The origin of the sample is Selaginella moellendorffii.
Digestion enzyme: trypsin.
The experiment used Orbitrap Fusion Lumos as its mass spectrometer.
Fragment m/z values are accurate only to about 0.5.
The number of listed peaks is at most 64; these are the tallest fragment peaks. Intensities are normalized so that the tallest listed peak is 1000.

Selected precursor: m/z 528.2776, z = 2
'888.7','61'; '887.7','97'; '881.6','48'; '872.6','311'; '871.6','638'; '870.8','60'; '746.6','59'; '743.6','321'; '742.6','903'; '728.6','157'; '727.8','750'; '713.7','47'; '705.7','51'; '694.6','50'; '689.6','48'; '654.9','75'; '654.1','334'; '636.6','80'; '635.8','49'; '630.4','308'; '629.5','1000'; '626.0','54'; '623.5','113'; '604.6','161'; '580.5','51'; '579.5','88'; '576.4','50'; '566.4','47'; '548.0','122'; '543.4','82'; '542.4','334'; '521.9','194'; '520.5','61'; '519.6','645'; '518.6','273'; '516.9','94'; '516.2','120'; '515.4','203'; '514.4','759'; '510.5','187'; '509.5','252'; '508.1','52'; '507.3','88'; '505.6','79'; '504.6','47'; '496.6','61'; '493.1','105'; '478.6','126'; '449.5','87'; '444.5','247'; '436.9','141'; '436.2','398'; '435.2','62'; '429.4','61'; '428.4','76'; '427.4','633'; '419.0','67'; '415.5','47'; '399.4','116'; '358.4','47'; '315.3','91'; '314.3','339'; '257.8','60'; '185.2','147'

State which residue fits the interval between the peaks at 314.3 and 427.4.
It works out to 113.1, which fits leucine or isoleucine (L/I) (residue mass 113.1).

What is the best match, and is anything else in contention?
ALEIDPQNR
Confidence in the match: firm

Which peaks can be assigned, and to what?
629.5: y5+, 742.6: y6+, 514.4: y4+, 519.6: precursor-H2O++, 871.6: y7+, 427.4: b4+, 436.2: y7++, 314.3: b3+, 542.4: b5+, 743.6: y6+ M+1, 872.6: y7+ M+1, 630.4: y5+ M+1, 515.4: y4+ M+1, 185.2: b2+, 399.4: y3-H2O+ or a4+, 493.1: y8++, 543.4: b5+ M+1, 428.4: b4+ M+1, 257.8: y4++, 881.6: b8+

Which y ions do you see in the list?
y4, y5, y6, y7 and y8.

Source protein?
peptidylprolyl isomerase (SELMODRAFT_134839, D8T939), residues 509 to 517 (not unique: other genes encoding it, 1).

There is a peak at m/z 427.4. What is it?
The peak at m/z 427.4 is the ion b4+, which here means the first 4 residues (ALEI), charge 1+.